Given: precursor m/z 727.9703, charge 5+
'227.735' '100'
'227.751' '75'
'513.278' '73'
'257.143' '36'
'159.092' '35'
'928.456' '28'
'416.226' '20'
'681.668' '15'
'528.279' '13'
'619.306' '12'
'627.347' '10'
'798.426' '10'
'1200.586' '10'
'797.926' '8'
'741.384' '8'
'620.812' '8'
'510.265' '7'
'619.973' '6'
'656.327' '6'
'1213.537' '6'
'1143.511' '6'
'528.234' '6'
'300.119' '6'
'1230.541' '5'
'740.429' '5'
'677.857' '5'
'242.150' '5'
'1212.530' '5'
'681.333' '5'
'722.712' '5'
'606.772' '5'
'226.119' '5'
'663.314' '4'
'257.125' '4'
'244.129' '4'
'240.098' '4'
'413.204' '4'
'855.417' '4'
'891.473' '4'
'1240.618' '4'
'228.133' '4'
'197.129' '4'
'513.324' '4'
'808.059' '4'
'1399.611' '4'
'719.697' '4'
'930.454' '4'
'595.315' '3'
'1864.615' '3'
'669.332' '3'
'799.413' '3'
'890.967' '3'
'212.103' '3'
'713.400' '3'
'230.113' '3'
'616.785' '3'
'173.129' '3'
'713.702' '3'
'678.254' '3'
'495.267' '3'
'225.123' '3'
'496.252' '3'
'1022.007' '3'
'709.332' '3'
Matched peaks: 416.226 (y4), 513.278 (y5), 257.143 (y5 2+), 713.400 (y7), 1200.586 (y12), 928.456 (y18 2+), 619.306 (y18 3+), 681.333 (y19 3+), 799.413 (y22 3+), 230.113 (b3), 528.279 (b6), 627.347 (b7), 740.429 (b8), 1240.618 (b12), 495.267 (y5-H2O), 496.252 (y5-NH3), 656.327 (y13-NH3 2+), 212.103 (b3-H2O), 510.265 (b6-H2O), 228.133 (QV internal), 242.150 (LQ internal), 244.129 (DK internal), 257.125 (GAQ internal), 300.119 (PSD internal), 413.204 (PSDL internal), 528.234 (PSDLD internal), 159.092 (immonium W)
Call: TAGAQVVLNEQELQLWPSDLDKPSSSESLPPGSR
Probability: 90%
Error: +1.0 ppm | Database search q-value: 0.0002 | Measured neutral mass: 3634.815 Da | Order taken from the database: T1-G3, A4-V6, N9-E12, L13-L15, P17-K22, P23-E27, S28-L29, P31-R34

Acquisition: Protease: trypsin. Fragment ions were generated by HCD.